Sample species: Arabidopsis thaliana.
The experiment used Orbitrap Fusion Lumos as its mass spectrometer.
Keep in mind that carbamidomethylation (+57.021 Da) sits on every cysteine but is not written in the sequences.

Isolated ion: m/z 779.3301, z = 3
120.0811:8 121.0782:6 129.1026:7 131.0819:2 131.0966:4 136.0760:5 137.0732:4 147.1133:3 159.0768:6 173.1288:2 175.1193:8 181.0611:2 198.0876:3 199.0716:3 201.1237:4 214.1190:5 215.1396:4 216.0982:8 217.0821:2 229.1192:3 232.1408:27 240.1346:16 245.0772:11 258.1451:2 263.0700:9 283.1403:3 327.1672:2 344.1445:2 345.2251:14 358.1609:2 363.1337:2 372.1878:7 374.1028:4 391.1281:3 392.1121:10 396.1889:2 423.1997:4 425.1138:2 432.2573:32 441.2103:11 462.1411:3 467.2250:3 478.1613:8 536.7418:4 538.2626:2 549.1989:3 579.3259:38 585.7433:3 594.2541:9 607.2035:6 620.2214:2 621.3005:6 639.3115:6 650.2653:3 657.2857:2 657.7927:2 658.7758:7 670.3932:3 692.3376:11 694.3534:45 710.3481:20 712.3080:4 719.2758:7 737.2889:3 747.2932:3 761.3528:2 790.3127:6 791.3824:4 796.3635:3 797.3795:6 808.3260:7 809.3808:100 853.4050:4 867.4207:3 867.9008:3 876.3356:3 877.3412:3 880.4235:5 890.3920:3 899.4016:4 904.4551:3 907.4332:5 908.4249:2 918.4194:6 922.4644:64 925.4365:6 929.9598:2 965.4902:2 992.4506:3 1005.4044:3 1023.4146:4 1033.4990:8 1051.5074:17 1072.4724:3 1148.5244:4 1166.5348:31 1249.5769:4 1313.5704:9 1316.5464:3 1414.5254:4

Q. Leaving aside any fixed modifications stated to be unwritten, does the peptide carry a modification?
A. Yes, it has phosphorylation on S5 and oxidation on M11.

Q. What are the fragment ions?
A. 175.1193 [y1] | 232.1408 [y2] | 345.2251 [y3] | 432.2573 [y4] | 579.3259 [y5] | 694.3534 [y6] | 809.3808 [y7] | 922.4644 [y8] | 1051.5074 [y9] | 1166.5348 [y10] | 1313.5704 [y11] | 657.2857 [y11++] | 899.4016 [y16++] | 159.0768 [b2] | 258.1451 [b3] | 372.1878 [b4] | 737.2889 [b7] | 808.3260 [b8] | 1023.4146 [b10] | 1414.5254 [b13] | 396.1889 [y7-H2O++] | 904.4551 [y8-H2O] | 1033.4990 [y9-H2O] | 1148.5244 [y10-H2O] | 1249.5769 [y11-CH4SO] | 712.3080 [y12-H2O++] | 890.3920 [y16-H2O++] | 240.1346 [b3-H2O] | 441.2103 [b5-H3PO4] | 538.2626 [b6-H3PO4] | 639.3115 [b7-H3PO4] | 719.2758 [b7-H2O] | 710.3481 [b8-H3PO4] | 790.3127 [b8-H2O] | 797.3795 [b9-H3PO4] | 877.3412 [b9-H2O] | 925.4365 [b10-H3PO4] | 1005.4044 [b10-H2O] | 1072.4724 [b11-H3PO4] | 1316.5464 [b13-H3PO4] | 131.0819 [a2] | 173.1288 [internal SI-CO] | 198.0876 [internal SQ-H2O] | 201.1237 [internal SI] | 214.1190 [internal VN] | 216.0982 [internal SQ] | 217.0821 [internal DE-CO] | 229.1192 [internal LD] | 245.0772 [internal DE] | 263.0700 [internal M[+15.9949]D] | 344.1445 [internal LDD] | 358.1609 [internal DEL] | 363.1337 [internal SQM[+15.9949]] | 374.1028 [internal M[+15.9949]DE-H2O] | 391.1281 [internal QM[+15.9949]D] | 392.1121 [internal M[+15.9949]DE] | 478.1613 [internal SQM[+15.9949]D] | 120.0811 [imm(F)] | 657.7927 [y11++ 13C]

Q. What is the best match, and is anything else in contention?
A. ASVNS[+79.9663]PTASQM[+15.9949]DELDDFSIGR
Conf.: 99%
Runners-up: nothing close

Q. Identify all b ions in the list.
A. b2, b3, b4, b7, b8, b10 and b13.